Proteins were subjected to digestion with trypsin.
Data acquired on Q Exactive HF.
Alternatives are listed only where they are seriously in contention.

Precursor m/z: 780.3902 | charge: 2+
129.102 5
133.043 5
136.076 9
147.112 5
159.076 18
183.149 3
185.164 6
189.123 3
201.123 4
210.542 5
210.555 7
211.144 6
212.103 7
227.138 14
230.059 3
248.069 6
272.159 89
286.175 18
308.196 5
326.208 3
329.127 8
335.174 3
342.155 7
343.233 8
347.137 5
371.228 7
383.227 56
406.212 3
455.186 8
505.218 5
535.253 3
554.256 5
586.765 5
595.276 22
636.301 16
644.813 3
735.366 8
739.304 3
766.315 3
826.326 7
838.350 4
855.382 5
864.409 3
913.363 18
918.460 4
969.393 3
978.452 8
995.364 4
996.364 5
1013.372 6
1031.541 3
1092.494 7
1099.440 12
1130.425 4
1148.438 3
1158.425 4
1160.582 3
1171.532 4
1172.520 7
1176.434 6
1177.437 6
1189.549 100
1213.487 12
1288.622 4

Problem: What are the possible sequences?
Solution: SALVPNNEVTEAMGK
Assignment confidence: 99%

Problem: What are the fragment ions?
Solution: [(129.102, "y1-H2O"), (147.112, "y1"), (159.076, "b2"), (201.123, "internal VT"), (212.103, "internal PN"), (272.159, "b3"), (335.174, "y3"), (343.233, "a4"), (371.228, "b4"), (406.212, "y4"), (455.186, "internal PNNE"), (535.253, "y5"), (554.256, "internal PNNEV"), (586.765, "y11-NH3²⁺"), (595.276, "y11²⁺"), (636.301, "y6"), (644.813, "y12²⁺"), (735.366, "y7"), (864.409, "y8"), (978.452, "y9"), (1092.494, "y10"), (1171.532, "y11-H2O"), (1172.520, "y11-NH3"), (1189.549, "y11"), (1288.622, "y12")]

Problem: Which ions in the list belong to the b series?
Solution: b2, b3 and b4.

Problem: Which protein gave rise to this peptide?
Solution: 4-hydroxyphenylpyruvate dioxygenase (LOC116288807, A0A6P8H8F0, Actinia tenebrosa), residues 745 to 759.

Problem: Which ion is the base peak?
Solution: m/z: 1189.549 | Ion: y11 | Description: the last 11 residues (PNNEVTEAMGK), charge 1+

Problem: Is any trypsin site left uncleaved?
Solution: None were missed.